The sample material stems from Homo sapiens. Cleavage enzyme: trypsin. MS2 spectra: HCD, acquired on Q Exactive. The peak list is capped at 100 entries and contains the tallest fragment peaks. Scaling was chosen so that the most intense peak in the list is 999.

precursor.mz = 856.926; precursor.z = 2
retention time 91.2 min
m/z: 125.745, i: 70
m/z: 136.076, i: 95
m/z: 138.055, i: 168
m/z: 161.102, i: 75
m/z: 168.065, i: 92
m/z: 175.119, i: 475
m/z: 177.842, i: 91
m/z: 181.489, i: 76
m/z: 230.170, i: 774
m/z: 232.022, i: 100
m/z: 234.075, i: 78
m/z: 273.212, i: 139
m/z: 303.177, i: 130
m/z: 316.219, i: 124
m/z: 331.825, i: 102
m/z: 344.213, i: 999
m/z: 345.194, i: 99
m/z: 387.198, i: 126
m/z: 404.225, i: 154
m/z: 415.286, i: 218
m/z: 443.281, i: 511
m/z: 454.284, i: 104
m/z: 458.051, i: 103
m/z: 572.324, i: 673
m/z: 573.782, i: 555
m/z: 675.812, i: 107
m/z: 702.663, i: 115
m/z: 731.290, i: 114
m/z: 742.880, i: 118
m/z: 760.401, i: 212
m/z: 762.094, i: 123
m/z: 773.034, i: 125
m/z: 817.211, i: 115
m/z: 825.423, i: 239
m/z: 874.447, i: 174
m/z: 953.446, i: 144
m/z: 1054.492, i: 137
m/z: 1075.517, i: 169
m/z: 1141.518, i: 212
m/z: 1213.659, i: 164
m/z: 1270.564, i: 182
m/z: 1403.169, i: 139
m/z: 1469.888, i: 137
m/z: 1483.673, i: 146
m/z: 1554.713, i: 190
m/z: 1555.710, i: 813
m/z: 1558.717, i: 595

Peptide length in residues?
The peptide is 13 residues long.

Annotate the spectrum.
136.08	Y immonium
175.12	y1
230.17	tag ion
303.18	y2
316.22	a1
344.21	b1
387.20	y3-NH3
404.23	y3
415.29	a2
443.28	b2
572.32	b3
760.40	b5
874.45	b6
953.45	y8
1054.49	y9
1075.52	b8
1141.52	y10
1270.56	y11

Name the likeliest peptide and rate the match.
{"(+229.16)-NVESTNSNAYTQR": 0.99}

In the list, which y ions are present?
y1, y2, y3, y8, y9, y10 and y11.

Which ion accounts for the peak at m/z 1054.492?
The peak at m/z 1054.492 belongs to y9, i.e. the last 9 residues (TNSNAYTQR), charge 1+.

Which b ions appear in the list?
b1, b2, b3, b5, b6 and b8.